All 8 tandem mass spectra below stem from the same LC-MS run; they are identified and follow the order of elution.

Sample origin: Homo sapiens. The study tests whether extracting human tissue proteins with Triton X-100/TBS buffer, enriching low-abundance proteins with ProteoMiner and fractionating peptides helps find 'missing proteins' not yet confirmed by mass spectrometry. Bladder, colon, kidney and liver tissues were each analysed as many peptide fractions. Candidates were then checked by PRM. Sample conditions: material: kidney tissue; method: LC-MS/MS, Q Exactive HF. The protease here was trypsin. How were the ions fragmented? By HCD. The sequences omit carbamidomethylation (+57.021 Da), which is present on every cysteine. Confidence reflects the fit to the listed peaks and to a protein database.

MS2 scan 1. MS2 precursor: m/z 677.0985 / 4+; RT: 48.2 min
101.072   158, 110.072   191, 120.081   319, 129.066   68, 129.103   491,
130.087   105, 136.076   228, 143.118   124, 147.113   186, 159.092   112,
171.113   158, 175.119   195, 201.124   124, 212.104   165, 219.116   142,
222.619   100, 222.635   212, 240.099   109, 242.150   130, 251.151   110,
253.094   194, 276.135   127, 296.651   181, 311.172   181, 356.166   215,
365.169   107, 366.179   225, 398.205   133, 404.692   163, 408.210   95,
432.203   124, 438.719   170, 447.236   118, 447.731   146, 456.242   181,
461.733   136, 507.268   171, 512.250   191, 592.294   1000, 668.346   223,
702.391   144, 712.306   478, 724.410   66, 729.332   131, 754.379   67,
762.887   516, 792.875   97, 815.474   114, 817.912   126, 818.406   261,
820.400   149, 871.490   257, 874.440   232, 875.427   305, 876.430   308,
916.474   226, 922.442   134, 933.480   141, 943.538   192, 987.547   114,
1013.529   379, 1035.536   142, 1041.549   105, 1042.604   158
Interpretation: QTFTHNPLLQPGKDNPPNIPSSSSK selected as M+1
Confidence in the match: fairly confident
Also possible: none
Mods: none
Explained intensity: 52%
Backbone bonds with an ion: 7 of 24
From protein: Mitochondrial inner membrane protein OXA1L (OXA1L, Q15070)
Location: 399-423
Neutral mass: 2704.365 Da (M+1 peak)
Order taken from the database: Q1-N6, P7-Q10, P11-N15, P17-I19, P20-S21
Labelled peaks: 101.072 -> a1 | 110.072 -> imm(H) | 120.081 -> imm(F) | 129.103 -> y1-H2O | 130.087 -> y1-NH3 | 147.113 -> y1 | 212.104 -> b2-H2O | 242.150 -> internal-LQ | 296.651 -> y6(2+) | 356.166 -> b6-H2O(2+) | 365.169 -> b6(2+) | 398.205 -> internal-PGKD | 404.692 -> b7-H2O(2+) | 408.210 -> y4 | 507.268 -> y10(2+) | 512.250 -> internal-PGKDN | 592.294 -> y6 | 712.306 -> b6-NH3 | 729.332 -> b6 | 754.379 -> y15-NH3(2+) | 762.887 -> y15(2+) | 817.912 -> y16-H2O(2+) | 818.406 -> y16-NH3(2+) | 916.474 -> y9 | 922.442 -> b8-NH3 | 1013.529 -> y10 | 1035.536 -> b9-NH3

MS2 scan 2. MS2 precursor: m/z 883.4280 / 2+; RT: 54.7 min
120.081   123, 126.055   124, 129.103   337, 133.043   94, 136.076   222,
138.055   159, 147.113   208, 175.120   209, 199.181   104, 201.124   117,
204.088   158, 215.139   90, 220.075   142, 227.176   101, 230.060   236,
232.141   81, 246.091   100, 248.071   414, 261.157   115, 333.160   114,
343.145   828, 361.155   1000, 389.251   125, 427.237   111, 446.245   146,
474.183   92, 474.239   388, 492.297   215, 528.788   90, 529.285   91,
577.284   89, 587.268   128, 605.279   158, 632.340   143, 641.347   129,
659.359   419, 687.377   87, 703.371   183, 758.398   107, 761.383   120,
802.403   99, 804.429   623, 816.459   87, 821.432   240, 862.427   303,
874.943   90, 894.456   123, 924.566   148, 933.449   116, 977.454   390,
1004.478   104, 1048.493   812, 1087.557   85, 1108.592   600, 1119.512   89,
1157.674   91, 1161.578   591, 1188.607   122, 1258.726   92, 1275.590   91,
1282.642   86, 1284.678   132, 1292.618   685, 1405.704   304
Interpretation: CSILMLADTENEKNK
Confidence in the match: confident
Also possible: none
Mods: only the fixed ones
Explained intensity: 60%
Backbone bonds with an ion: 12 of 14
From protein: Serine/threonine-protein kinase MRCK alpha (CDC42BPA, Q5VT25)
Location: 1177-1191
Neutral mass: 1764.841 Da
Order taken from the database: C1-S2, N11-E12
Labelled peaks: 129.103 -> y1-H2O | 133.043 -> a1 | 147.113 -> y1 | 199.181 -> internal-IL-CO | 201.124 -> internal-SI | 220.075 -> a2 | 227.176 -> internal-IL | 230.060 -> b2-H2O | 248.071 -> b2 | 261.157 -> y2 | 333.160 -> a3 | 343.145 -> b3-H2O | 361.155 -> b3 | 389.251 -> y3 | 446.245 -> a4 | 474.183 -> internal-TENE | 474.239 -> b4 | 577.284 -> a5 | 587.268 -> b5-H2O | 605.279 -> b5 | 632.340 -> y5 | 761.383 -> y6 | 862.427 -> y7 | 977.454 -> y8 | 1048.493 -> y9 | 1161.578 -> y10 | 1275.590 -> y11-NH3 | 1292.618 -> y11 | 1405.704 -> y12

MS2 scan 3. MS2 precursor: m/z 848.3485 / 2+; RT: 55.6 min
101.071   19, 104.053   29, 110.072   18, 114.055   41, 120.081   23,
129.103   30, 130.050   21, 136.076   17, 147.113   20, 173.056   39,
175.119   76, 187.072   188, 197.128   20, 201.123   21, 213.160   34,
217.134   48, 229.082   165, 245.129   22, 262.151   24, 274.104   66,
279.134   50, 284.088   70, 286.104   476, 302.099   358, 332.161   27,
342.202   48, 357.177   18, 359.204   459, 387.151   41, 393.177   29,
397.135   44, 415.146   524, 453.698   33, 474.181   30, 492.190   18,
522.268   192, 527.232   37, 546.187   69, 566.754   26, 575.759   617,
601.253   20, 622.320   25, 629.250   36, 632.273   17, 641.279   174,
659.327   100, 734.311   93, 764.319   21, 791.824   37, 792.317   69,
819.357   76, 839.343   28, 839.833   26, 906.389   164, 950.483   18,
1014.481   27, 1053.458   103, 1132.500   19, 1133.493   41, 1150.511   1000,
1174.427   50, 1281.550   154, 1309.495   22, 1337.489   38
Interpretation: (carb)-ADGQMPFSCHYPSR
Confidence in the match: fairly confident
Also possible: none
Mods: carbamylation on the N-terminus
Explained intensity: 58%
Backbone bonds with an ion: 10 of 13
From protein: Heat shock protein beta-8 (HSPB8, Q9UJY1)
Location: 2-15
Neutral mass: 1694.682 Da
Order taken from the database: A1-Q4
Labelled peaks: 101.071 -> imm(Q) | 104.053 -> imm(M) | 110.072 -> imm(H) | 120.081 -> imm(F) | 136.076 -> imm(Y) | 173.056 -> internal-DG | 175.119 -> y1 | 217.134 -> internal-PF-CO | 245.129 -> internal-PF | 262.151 -> y2 | 332.161 -> internal-PFS | 359.204 -> y3 | 453.698 -> y7(2+) | 492.190 -> internal-PFSC | 522.268 -> y4 | 527.232 -> y8(2+) | 566.754 -> y9-H2O(2+) | 575.759 -> y9(2+) | 629.250 -> internal-PFSCH | 632.273 -> y10-H2O(2+) | 641.279 -> y10(2+) | 659.327 -> y5 | 792.317 -> internal-PFSCHY | 819.357 -> y6 | 839.343 -> precursor-H2O(2+) | 839.833 -> precursor-NH3(2+) | 906.389 -> y7 | 1053.458 -> y8 | 1132.500 -> y9-H2O | 1133.493 -> y9-NH3 | 1150.511 -> y9 | 1281.550 -> y10

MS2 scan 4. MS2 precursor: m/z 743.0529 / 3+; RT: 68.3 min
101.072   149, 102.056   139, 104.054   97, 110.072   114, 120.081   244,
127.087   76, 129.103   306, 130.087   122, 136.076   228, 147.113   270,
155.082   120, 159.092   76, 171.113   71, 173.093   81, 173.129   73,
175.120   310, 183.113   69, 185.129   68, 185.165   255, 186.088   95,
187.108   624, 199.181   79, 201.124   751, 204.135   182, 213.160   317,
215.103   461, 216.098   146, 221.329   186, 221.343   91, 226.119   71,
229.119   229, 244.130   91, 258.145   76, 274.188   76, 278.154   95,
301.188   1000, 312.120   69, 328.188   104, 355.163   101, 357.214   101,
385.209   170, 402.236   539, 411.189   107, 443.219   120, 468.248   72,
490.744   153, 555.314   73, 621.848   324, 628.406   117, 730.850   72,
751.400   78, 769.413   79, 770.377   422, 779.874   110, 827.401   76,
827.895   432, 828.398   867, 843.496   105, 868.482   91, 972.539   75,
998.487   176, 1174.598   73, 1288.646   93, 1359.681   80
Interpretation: DVLGPSTVVANSDESQLLTPGK
Confidence in the match: confident
Also possible: none
Mods: none
Explained intensity: 41%
Backbone bonds with an ion: 14 of 21
From protein: Oxysterol-binding protein-related protein 8 (OSBPL8, Q9BZF1)
Location: 21-42
Neutral mass: 2226.137 Da
Order taken from the database: D1-V2, P5-V8, S12-D13, S15-Q16
Labelled peaks: 101.072 -> imm(Q) | 102.056 -> imm(E) | 129.103 -> y1-H2O | 130.087 -> y1-NH3 | 147.113 -> y1 | 187.108 -> a2 | 204.135 -> y2 | 215.103 -> b2 | 301.188 -> y3 | 328.188 -> b3 | 357.214 -> a4 | 385.209 -> b4 | 402.236 -> y4 | 555.314 -> internal-PSTVVA | 628.406 -> y6 | 751.400 -> b8-H2O | 769.413 -> b8 | 843.496 -> y8 | 868.482 -> b9 | 972.539 -> y9 | 1174.598 -> y11 | 1288.646 -> y12 | 1359.681 -> y13

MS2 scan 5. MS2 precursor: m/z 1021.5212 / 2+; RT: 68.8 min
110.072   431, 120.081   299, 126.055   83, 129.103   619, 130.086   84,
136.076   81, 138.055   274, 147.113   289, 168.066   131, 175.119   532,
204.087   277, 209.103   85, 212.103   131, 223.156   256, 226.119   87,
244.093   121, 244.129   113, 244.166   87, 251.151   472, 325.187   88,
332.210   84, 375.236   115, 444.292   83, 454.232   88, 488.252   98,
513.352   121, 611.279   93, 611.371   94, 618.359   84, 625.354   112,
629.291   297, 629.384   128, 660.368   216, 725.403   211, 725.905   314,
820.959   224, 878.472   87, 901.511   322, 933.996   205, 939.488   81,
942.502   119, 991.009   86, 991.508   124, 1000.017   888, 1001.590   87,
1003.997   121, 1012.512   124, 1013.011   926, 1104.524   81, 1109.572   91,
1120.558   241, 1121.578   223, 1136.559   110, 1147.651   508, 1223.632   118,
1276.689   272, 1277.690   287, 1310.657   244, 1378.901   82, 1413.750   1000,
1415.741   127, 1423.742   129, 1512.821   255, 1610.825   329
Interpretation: (carb)-DQDKVHEFVLQSELGVR
Confidence in the match: confident
Also possible: none
Mods: carbamylation on the N-terminus
Explained intensity: 46%
Backbone bonds with an ion: 11 of 16
From protein: Leucine--tRNA ligase, mitochondrial (LARS2, Q15031)
Location: 862-878
Neutral mass: 2041.028 Da
Order taken from the database: F8-V9, L10-Q11, S12-E13, L14-V16
Labelled peaks: 110.072 -> imm(H) | 120.081 -> imm(F) | 175.119 -> y1 | 244.093 -> internal-QD | 244.129 -> internal-DK | 444.292 -> y4 | 611.279 -> b5-H2O | 629.291 -> b5 | 660.368 -> y6 | 820.959 -> y14(2+) | 878.472 -> y15(2+) | 901.511 -> y8 | 933.996 -> y16-NH3(2+) | 942.502 -> y16(2+) | 1012.512 -> precursor-H2O(2+) | 1013.011 -> precursor-NH3(2+) | 1147.651 -> y10 | 1276.689 -> y11 | 1277.690 -> y11 M+1 | 1413.750 -> y12 | 1512.821 -> y13

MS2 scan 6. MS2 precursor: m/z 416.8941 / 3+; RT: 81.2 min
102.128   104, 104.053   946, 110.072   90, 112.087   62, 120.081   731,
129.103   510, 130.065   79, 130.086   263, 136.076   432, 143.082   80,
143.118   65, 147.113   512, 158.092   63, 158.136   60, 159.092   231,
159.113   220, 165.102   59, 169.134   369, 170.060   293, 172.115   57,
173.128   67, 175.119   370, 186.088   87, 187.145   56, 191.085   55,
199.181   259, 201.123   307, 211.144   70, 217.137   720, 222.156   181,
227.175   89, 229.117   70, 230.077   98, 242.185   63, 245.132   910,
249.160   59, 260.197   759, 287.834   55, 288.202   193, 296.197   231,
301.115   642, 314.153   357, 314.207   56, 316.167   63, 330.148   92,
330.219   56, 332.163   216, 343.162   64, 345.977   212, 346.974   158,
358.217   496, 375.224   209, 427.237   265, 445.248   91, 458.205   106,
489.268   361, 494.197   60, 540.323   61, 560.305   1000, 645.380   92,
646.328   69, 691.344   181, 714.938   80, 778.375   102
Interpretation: LMLISMANDLK
Confidence in the match: confident
Also possible: none
Mods: none
Explained intensity: 66%
Backbone bonds with an ion: 9 of 10
From protein: Dehydrogenase/reductase SDR family member 7 (DHRS7, Q9Y394)
Location: 272-282
Neutral mass: 1247.660 Da
Order taken from the database: L1-M2
Labelled peaks: 104.053 -> imm(M) | 129.103 -> y1-H2O | 130.086 -> y1-NH3 | 147.113 -> y1 | 158.092 -> internal-AN-CO | 173.128 -> internal-IS-CO | 186.088 -> internal-AN | 199.181 -> internal-LI-CO | 201.123 -> internal-IS | 217.137 -> a2 | 227.175 -> internal-LI | 229.117 -> internal-DL | 230.077 -> internal-ND | 242.185 -> y2-H2O | 245.132 -> b2 | 260.197 -> y2 | 296.197 -> internal-LIS-H2O | 301.115 -> internal-AND | 314.153 -> internal-ISM-H2O | 314.207 -> internal-LIS | 330.219 -> a3 | 332.163 -> internal-ISM | 343.162 -> internal-NDL | 358.217 -> b3 | 375.224 -> y3 | 445.248 -> internal-MLIS | 489.268 -> y4 | 540.323 -> b5-H2O | 560.305 -> y5 | 691.344 -> y6 | 778.375 -> y7

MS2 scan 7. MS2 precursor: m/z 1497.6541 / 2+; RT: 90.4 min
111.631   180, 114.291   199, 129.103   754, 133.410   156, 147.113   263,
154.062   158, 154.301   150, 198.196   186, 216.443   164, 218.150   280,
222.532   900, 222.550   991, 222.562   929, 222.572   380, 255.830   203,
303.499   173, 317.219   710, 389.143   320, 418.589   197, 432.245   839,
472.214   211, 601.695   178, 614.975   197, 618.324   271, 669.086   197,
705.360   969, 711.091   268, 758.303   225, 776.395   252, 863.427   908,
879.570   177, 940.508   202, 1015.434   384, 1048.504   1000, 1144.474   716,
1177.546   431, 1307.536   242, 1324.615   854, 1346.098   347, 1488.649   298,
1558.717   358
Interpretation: TSDSYGFKEEYESFFEGQSASWDVAK
Confidence in the match: confident
Also possible: none
Mods: none
Explained intensity: 62%
Backbone bonds with an ion: 17 of 25
From protein: Receptor-type tyrosine-protein phosphatase kappa (PTPRK, Q15262)
Location: 881-906
Neutral mass: 2993.294 Da
Order taken from the database: T1-D3, S4-F7, K8-E9, S13-F14, G17-Q18
Labelled peaks: 129.103 -> y1-H2O | 147.113 -> y1 | 218.150 -> y2 | 317.219 -> y3 | 389.143 -> internal-SWD | 432.245 -> y4 | 618.324 -> y5 | 705.360 -> y6 | 758.303 -> b7 | 776.395 -> y7 | 863.427 -> y8 | 1015.434 -> b9 | 1048.504 -> y10 | 1144.474 -> b10 | 1177.546 -> y11 | 1307.536 -> b11 | 1324.615 -> y12 | 1346.098 -> y23(2+) | 1488.649 -> precursor-H2O(2+) | 1558.717 -> y14

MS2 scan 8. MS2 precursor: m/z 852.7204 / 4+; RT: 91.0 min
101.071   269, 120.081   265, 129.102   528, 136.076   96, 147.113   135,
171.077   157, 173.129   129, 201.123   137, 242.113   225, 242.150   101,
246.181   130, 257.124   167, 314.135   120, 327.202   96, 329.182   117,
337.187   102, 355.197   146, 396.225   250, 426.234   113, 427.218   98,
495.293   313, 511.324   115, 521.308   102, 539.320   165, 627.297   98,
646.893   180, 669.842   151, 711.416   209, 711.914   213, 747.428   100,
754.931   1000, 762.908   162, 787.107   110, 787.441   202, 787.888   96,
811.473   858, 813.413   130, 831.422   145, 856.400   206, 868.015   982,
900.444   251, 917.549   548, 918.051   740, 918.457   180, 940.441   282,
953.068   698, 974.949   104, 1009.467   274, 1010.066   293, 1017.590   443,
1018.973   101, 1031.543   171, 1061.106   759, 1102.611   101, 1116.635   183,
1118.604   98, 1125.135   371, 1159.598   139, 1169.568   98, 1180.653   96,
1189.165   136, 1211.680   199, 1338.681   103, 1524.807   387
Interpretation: EFKPTDISLQQSEAVILSETISPLRPQRPK
Confidence in the match: fairly confident
Also possible: none
Mods: none
Explained intensity: 67%
Backbone bonds with an ion: 14 of 29
From protein: Dedicator of cytokinesis protein 1 (DOCK1, Q14185)
Location: 1713-1742
Neutral mass: 3406.852 Da
Order taken from the database: E1-I7, T20-P29
Labelled peaks: 101.071 -> imm(Q) | 120.081 -> imm(F) | 129.102 -> y1-H2O | 147.113 -> y1 | 173.129 -> internal-IS-CO | 201.123 -> internal-IS | 242.150 -> internal-LQ | 257.124 -> internal-QQ | 314.135 -> internal-PTD | 327.202 -> internal-KPT | 329.182 -> internal-SLQ | 427.218 -> internal-PTDI | 646.893 -> y11(2+) | 711.416 -> y12(2+) | 711.914 -> y12(2+) M+1 | 754.931 -> y13(2+) | 787.888 -> b14(2+) | 811.473 -> y14(2+) | 813.413 -> b7-H2O | 831.422 -> b7 | 868.015 -> y15(2+) | 900.444 -> b8-H2O | 917.549 -> y16(2+) | 918.051 -> y16(2+) M+1 | 918.457 -> b8 | 953.068 -> y17(2+) | 1017.590 -> y18(2+) | 1031.543 -> b9 | 1061.106 -> y19(2+) | 1125.135 -> y20(2+) | 1159.598 -> b10 | 1180.653 -> y21-NH3(2+) | 1189.165 -> y21(2+)